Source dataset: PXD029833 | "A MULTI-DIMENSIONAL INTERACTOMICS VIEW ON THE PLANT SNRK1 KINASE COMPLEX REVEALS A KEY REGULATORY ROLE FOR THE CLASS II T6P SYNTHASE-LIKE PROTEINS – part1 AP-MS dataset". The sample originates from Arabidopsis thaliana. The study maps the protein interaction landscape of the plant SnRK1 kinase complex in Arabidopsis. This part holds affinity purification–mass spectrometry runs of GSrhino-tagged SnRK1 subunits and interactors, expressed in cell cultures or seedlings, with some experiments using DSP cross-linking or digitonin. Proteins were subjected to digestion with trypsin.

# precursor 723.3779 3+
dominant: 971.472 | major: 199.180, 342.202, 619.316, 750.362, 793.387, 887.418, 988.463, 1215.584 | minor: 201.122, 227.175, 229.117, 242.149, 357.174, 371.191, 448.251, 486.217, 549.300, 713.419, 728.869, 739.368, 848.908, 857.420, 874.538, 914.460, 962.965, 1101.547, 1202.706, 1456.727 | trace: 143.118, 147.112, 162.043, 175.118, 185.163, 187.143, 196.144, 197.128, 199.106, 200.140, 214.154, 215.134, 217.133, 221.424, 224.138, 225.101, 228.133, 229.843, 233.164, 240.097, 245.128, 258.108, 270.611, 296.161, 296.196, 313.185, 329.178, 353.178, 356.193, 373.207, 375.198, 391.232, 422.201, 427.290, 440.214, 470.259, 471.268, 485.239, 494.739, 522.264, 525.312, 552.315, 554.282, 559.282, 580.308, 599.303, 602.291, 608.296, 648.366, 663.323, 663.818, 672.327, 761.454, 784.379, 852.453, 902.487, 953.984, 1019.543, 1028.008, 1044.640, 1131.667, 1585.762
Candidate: LIDLQEIQNITHMPFAER - 0.99
Modifications: none
Formula: C96H154N26O29S
Calculated mass: 2167.1096 Da
Error: +1.1 ppm
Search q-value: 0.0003
Observed mass: 2167.112 Da
Fragment assignments:
mz,ion
971.472,y16^2+
619.316,y5
199.180,a2
988.463,y8
342.202,b3
750.362,y6
1215.584,y10
887.418,y7
793.387,y13^2+
848.908,y14-NH3^2+
728.869,y12^2+
857.420,y14^2+
1101.547,y9
201.122,int ID-CO
227.175,b2
1456.727,y12
486.217,y8-NH3^2+
357.174,int DLQ
242.149,int LQ
371.191,int LQE
962.965,y16-NH3^2+
229.117,int ID
258.108,int QE
175.118,y1
663.818,y11-NH3^2+
214.154,int LQ-CO
375.198,y3
1585.762,y13
608.296,y10^2+
356.193,int IQN
672.327,y11^2+
663.323,y11-H2O^2+
784.379,y13-H2O^2+
1028.008,y17^2+
470.259,int IDLQ
522.264,y4
353.178,int LQE-H2O
494.739,y8^2+
228.133,int NI
602.291,y5-NH3
240.097,int QE-H2O
200.140,int NI-CO
329.178,int NIT
217.133,int PF-CO
245.128,int PF